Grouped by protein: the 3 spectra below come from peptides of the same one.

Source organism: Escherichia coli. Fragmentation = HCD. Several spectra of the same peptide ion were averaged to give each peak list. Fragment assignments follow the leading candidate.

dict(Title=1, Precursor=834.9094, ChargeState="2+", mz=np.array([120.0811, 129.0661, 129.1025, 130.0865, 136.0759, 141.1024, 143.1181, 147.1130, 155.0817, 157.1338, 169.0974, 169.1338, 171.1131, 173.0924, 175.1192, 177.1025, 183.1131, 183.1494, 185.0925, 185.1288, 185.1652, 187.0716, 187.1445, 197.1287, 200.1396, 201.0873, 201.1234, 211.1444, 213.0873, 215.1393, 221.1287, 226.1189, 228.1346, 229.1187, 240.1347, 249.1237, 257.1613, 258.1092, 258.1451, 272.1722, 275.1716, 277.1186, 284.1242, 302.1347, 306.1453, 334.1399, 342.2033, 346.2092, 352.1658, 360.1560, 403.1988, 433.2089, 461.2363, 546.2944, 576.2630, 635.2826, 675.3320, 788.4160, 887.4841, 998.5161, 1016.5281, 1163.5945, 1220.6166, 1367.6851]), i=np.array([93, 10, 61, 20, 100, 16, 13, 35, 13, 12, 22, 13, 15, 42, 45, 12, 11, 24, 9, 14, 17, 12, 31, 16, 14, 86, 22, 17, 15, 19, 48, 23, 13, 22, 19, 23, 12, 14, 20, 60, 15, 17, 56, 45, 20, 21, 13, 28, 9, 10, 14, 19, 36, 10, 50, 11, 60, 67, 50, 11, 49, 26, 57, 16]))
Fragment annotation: 147.11 is y1 +K; 275.17 is y2 +Q; 346.21 is y3 +A; 461.24 is y4 +D; 576.26 is y5 +D; 675.33 is y6 +V; 788.42 is y7 +I; 887.48 is y8 +V; 1016.53 is y9 +E; 1163.59 is y10 +F; 1220.62 is y11 +G; 1367.69 is y12 +F; 201.09 is b2 +AE; 302.13 is b3 +T; 129.10 is y1-H2O; 130.09 is y1-NH3; 257.16 is y2-H2O; 258.15 is y2-NH3; 998.52 is y9-H2O; 284.12 is b3-H2O; 635.28 is b6-H2O; 173.09 is a2; 187.07 is int(DA); 201.12 is int(EV-CO); 221.13 is int(TF-CO); 229.12 is int(EV); 249.12 is int(TF); 277.12 is int(FE); 306.15 is int(TFG); 334.14 is int(GFE); 342.20 is int(EVI); 352.17 is int(FGF); 433.21 is int(GFEV); 120.08 is Imm-F
Best match: AETFGFEVIVDDAQK
Certainty: 0.99

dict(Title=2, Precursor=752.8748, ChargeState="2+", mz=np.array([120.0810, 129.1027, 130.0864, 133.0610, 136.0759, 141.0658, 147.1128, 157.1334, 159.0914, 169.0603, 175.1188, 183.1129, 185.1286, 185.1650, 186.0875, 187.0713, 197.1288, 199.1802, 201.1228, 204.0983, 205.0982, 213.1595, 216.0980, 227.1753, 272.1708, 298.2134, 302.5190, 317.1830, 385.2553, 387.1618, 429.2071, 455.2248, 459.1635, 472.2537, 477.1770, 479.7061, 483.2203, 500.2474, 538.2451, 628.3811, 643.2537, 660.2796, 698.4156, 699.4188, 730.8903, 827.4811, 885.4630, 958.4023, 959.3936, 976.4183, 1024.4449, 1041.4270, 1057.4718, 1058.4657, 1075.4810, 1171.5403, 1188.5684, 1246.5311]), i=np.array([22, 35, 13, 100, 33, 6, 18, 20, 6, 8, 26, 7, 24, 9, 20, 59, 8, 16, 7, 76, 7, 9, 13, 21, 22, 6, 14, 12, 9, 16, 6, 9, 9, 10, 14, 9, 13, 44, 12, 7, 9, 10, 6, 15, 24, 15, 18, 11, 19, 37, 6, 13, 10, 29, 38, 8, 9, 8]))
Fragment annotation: 133.06 is y1 +N; 204.10 is y2 +A; 317.18 is y3 +L; 186.09 is b2 +AN; 387.16 is b4 +SN; 500.25 is b5 +I; 660.28 is b6 +C(cam); 976.42 is b9 +TSQ; 1075.48 is b10 +V; 1188.57 is b11 +L; 187.07 is y2-NH3; 169.06 is b2-NH3; 483.22 is b5-NH3; 643.25 is b6-NH3; 958.40 is b9-H2O; 959.39 is b9-NH3; 1057.47 is b10-H2O; 1058.47 is b10-NH3; 1171.54 is b11-NH3; 472.25 is a5; 157.13 is int(LA-CO); 185.13 is int(LA); 185.17 is int(VL-CO); 199.18 is int(LL-CO); 213.16 is int(VL); 216.10 is int(SQ); 227.18 is int(LL); 298.21 is int(LLA); 429.21 is int(NSNI); 477.18 is int(C(cam)TSQ); 205.10 is y2 isotope
Best match: ANSNIC(cam)TSQVLLAN
Certainty: 0.99

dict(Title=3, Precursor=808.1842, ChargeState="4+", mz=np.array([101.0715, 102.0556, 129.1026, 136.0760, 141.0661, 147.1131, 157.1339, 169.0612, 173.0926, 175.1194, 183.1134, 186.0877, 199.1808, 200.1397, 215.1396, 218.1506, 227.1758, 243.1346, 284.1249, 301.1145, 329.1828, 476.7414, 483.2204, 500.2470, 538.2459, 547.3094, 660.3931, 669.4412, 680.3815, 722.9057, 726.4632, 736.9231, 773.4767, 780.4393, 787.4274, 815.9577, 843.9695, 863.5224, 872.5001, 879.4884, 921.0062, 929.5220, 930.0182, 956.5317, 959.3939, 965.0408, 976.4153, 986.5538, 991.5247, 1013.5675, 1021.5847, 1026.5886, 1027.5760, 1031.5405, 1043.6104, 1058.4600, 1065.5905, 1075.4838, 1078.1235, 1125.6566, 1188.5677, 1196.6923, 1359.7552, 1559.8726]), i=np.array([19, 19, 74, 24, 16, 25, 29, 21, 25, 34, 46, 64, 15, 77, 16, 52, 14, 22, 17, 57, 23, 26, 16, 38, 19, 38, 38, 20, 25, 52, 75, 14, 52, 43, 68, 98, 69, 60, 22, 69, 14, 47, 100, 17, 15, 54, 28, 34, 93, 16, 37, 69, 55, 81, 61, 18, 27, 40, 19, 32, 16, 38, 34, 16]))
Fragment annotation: 175.12 is y1 +R; 669.44 is y6; 726.46 is y7 +G; 863.52 is y8 +H; 1026.59 is y9 +Y; 1125.66 is y10 +V; 1196.69 is y11 +A; 1359.76 is y12 +Y; 680.38 is y12^2+; 736.92 is y13^2+ +L; 1559.87 is y14 +S; 780.44 is y14^2+; 815.96 is y15^2+ +A; 872.50 is y16^2+ +I; 929.52 is y17^2+ +N; 965.04 is y18^2+ +A; 1021.58 is y19^2+ +L; 1078.12 is y20^2+ +L; 186.09 is b2 +AN; 500.25 is b5 +SNI; 976.42 is b9; 1075.48 is b10 +V; 1188.57 is b11 +L; 200.14 is y3-NH3^2+; 921.01 is y17-NH3^2+; 956.53 is y18-NH3^2+; 169.06 is b2-NH3; 483.22 is b5-NH3; 959.39 is b9-NH3; 1058.46 is b10-NH3; 199.18 is int(LL-CO); 227.18 is int(LL); 101.07 is Imm-Q; 136.08 is Imm-Y; 930.02 is y17^2+ isotope; 1027.58 is y9 isotope
Best match: ANSNIC(cam)TSQVLLANIASLYAVYHGPVGLKR
Certainty: 0.99

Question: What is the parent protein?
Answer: Glycine dehydrogenase (decarboxylating) (gcvP, P33195).

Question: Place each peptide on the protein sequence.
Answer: AETFGFEVIVDDAQK (191-205), ANSNICTSQVLLAN (330-343), ANSNICTSQVLLANIASLYAVYHGPVGLKR (330-359).

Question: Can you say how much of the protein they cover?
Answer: A total of 45 of 957 residues (5%).